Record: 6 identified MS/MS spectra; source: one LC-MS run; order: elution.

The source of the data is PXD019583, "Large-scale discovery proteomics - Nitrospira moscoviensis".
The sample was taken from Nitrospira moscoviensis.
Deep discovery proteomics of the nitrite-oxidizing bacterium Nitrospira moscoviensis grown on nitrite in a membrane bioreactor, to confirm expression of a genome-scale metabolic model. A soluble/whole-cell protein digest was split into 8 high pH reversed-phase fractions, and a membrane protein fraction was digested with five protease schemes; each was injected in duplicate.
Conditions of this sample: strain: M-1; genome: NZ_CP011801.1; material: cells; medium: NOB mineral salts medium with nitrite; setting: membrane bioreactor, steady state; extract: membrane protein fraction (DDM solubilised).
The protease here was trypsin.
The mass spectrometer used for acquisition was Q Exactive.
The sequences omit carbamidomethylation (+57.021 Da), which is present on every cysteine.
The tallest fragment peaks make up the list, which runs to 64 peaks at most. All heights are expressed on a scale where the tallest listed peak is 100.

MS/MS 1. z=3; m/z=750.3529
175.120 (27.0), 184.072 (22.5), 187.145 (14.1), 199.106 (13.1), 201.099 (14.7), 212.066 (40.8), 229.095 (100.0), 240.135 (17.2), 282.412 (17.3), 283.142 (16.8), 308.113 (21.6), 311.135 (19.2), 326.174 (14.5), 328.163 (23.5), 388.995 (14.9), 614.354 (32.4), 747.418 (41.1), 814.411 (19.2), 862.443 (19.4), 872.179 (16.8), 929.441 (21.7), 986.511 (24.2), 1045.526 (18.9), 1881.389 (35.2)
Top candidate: NNVM(+15.99)FQIANHSDDSTVRER [high, 90%]
Error: +3.5 ppm
Explained intensity: 50%
Fragment matches: b2 (229.095); y6 (747.418); b2-NH3 (212.066); y1 (175.120); b3 (328.163); y7 (862.443); y14 2+ (814.411); b3-NH3 (311.135); a2 (201.099)

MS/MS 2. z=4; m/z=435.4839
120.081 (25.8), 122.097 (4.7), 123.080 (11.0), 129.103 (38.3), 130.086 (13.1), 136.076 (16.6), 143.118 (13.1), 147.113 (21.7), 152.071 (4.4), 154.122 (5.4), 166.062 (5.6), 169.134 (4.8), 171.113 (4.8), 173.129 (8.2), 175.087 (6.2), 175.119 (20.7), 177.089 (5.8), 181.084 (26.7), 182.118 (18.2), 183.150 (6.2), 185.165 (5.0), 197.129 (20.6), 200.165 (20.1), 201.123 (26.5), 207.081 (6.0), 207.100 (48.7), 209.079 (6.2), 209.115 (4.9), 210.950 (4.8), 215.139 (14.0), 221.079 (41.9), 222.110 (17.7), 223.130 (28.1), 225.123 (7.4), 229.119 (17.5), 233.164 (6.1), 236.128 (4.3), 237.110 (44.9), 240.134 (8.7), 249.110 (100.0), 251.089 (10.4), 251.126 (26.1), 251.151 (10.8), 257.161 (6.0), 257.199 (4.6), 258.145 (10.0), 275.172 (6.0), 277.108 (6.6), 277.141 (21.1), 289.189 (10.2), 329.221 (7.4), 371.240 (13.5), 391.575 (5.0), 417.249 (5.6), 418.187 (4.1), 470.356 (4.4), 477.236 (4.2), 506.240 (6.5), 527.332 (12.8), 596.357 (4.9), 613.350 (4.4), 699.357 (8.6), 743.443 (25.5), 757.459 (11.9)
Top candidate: VELGDTQRDLSHLQK [high, 90%]
Error: +3.2 ppm
Explained intensity: 16%
Fragment matches: y1-H2O (129.103); a2 (201.123); y1 (147.113); b2 (229.119); y1-NH3 (130.086); y2-NH3 (258.145); y12 2+ (699.357); y2-H2O (257.161); y2 (275.172)

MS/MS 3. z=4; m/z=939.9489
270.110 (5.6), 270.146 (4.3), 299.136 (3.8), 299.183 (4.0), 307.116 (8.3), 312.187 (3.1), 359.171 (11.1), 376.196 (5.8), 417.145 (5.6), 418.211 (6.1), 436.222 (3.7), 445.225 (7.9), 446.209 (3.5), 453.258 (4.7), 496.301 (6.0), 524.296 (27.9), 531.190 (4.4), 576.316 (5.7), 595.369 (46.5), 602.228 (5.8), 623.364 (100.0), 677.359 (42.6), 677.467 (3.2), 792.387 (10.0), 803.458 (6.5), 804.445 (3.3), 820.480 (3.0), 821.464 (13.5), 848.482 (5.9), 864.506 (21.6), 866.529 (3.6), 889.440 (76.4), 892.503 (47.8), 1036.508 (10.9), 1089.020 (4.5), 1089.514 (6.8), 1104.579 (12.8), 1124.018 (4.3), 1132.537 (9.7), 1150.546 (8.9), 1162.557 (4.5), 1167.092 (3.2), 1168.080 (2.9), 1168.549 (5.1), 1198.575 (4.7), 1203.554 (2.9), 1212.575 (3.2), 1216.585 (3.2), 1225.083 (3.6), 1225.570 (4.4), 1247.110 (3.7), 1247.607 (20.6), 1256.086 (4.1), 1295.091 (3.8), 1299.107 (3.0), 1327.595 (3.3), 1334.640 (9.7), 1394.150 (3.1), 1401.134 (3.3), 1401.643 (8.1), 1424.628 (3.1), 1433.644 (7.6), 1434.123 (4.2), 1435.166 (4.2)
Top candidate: RAAPGAVPTAPDGM(+15.99)NASGSEGREAGVSPNFPDTSLSNR [very high, 99%]
Error: +2.9 ppm
Explained intensity: 83%
Fragment matches: b7 (623.364); y8 (889.440); b10 (892.503); a7 (595.369); y6 (677.359); b6 (524.296); a10 (864.506); y11 (1247.607); b9 (821.464); b12 (1104.579); y3-NH3 (359.171); y9 (1036.508); y7 (792.387); y12 (1334.640); y22 2+ (1132.537); y10 (1150.546); y8 2+ (445.225); b23-H2O 2+ (1089.514); b9-H2O (803.458); a6 (496.301); y3 (376.196); PDGM(+15.99)NA internal (602.228); y5 (576.316); PDGM(+15.99) internal (417.145); PDG internal (270.110); b5 (453.258); y21 2+ (1089.020); PDGM(+15.99)N internal (531.190); y22-NH3 2+ (1124.018); PTA internal (270.146); b3 (299.183); SPN internal (299.136); y24 2+ (1225.083); b9-NH3 (804.445); b7 2+ (312.187); y28-NH3 2+ (1424.628); b26-NH3 2+ (1203.554)

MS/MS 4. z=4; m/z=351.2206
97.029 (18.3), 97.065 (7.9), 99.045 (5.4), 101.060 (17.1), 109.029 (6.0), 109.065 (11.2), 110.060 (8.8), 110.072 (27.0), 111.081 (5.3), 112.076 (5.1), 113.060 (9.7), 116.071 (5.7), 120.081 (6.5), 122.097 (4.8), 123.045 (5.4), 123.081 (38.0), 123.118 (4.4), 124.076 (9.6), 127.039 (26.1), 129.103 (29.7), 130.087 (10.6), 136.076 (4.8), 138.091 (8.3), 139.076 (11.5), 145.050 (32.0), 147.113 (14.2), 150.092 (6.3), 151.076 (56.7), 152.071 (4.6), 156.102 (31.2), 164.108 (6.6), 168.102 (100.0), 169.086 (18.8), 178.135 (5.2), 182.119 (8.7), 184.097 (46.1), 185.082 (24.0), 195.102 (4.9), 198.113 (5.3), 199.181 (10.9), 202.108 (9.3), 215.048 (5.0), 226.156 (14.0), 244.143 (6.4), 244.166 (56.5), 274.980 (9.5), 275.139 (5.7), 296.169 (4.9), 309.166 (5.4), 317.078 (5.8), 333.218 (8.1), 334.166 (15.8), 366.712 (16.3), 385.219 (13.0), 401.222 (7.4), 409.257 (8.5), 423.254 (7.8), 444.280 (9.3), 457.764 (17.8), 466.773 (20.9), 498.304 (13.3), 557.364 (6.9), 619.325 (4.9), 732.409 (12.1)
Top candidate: LIDRLPHLSLPK [high, 90%]
Error: +2.1 ppm
Explained intensity: 21%
Fragment matches: y2 (244.166); y1-H2O (129.103); immonium H (110.072); y1 (147.113); y2-H2O (226.156); b4 (498.304); a2 (199.181); y1-NH3 (130.087); y4 (444.280); b7 2+ (423.254); y5 (557.364)

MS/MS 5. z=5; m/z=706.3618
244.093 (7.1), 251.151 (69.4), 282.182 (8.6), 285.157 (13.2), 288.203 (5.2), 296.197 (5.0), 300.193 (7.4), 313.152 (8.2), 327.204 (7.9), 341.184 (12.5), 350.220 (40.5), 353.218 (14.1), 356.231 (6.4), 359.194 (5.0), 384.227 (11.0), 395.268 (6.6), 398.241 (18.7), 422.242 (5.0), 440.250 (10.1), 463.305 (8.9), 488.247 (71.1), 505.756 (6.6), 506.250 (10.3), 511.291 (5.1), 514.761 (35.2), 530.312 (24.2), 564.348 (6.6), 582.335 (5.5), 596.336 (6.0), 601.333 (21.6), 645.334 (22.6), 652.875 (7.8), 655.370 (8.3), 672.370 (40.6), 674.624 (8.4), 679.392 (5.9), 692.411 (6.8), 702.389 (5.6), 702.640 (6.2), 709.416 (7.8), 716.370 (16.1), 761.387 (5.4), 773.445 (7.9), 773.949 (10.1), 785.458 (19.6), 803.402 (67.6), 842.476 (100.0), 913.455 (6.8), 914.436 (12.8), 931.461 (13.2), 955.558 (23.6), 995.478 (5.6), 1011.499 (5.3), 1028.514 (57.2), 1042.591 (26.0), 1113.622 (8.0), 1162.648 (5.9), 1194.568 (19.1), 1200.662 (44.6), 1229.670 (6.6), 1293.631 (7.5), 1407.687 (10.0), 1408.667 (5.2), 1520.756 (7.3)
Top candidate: LHVLTQGKDGIFM(+15.99)SWKDQQSALPQSADNQLR [high, 90%]
Error: +2.8 ppm
Explained intensity: 38%
Fragment matches: b2 (251.151); y7 (803.402); y9 (1028.514); b3 (350.220); y9 2+ (514.761); y5 (645.334); y6 (716.370); y8 (931.461); y8-NH3 (914.436); y9-NH3 2+ (506.250); b4 (463.305); ALP internal (282.182); b12 2+ (655.370); PQS internal (313.152); y8-H2O (913.455); b6 (692.411); b5 (564.348); y9-H2O 2+ (505.756); y2 (288.203)

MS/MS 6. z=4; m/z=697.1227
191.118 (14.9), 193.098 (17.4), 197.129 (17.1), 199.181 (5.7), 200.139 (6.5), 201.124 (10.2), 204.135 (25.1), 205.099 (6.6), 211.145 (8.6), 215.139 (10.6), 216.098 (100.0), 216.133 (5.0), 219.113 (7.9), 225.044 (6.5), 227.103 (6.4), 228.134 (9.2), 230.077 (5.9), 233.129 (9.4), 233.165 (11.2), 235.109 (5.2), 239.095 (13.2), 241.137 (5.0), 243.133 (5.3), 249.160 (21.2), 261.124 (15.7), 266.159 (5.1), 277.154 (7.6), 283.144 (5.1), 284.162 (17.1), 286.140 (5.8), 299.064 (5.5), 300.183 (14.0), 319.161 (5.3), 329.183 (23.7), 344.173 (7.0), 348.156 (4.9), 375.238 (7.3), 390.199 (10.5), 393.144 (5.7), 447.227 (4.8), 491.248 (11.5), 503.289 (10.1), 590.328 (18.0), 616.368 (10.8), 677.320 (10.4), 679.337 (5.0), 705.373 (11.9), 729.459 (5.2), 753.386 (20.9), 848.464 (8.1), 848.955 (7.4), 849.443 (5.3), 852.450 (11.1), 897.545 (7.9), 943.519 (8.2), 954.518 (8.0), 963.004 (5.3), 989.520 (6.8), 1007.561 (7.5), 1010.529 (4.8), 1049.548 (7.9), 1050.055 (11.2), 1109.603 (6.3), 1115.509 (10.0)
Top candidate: TNIYPVPDLRNPFLGVHFTITADGK [very high, 99%]
Error: +0.6 ppm
Explained intensity: 32%
Fragment matches: b2 (216.098); y2 (204.135); b3 (329.183); y7 (705.373); y5 (491.248); y19 2+ 13C (1050.055); y8 (852.450); y4 (390.199); y17 2+ (943.519); y19 2+ (1049.548); y3 (319.161)